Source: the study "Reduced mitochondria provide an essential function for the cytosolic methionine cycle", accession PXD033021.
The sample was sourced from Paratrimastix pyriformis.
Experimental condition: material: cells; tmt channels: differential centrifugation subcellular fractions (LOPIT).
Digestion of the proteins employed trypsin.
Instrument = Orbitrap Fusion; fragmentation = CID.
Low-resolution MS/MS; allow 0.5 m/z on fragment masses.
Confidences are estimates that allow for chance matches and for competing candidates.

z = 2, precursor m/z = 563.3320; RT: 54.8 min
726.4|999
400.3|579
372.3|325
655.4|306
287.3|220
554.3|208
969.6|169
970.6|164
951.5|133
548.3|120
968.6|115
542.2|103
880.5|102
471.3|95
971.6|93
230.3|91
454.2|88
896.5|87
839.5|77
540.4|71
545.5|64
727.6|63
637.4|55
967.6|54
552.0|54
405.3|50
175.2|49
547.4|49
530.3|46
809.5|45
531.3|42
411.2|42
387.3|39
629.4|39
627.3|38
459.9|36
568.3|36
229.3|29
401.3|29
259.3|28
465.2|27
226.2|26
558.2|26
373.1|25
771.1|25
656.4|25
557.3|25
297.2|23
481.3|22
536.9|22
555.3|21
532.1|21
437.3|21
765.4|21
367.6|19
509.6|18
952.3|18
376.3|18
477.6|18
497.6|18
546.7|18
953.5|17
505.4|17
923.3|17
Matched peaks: 175.2 = y_1; 259.3 = a_1; 287.3 = b_1; 372.3 = a_2; 400.3 = b_2; 401.3 = b_2 isotope; 454.2 = y_5-NH3; 471.3 = y_5; 540.4 = a_4; 554.3 = p-H2O++; 558.2 = y_6; 568.3 = b_4; 629.4 = y_7; 637.4 = b_5-H2O; 655.4 = b_5; 656.4 = b_5 isotope; 726.4 = y_8; 809.5 = b_7; 839.5 = y_9; 880.5 = b_8; 951.5 = b_9
Candidates:
  [TMT6plex]-GLPASPGAAR, secure
Formula: C46[13C]4H85N14[15N]O14
Calculated mass: 1124.6505 Da
Mass error: -0.9 ppm
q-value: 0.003
Taxon: Paratrimastix pyriformis
Neutral mass: 1124.649 Da
Order not fixed by the main ion series: P6-G7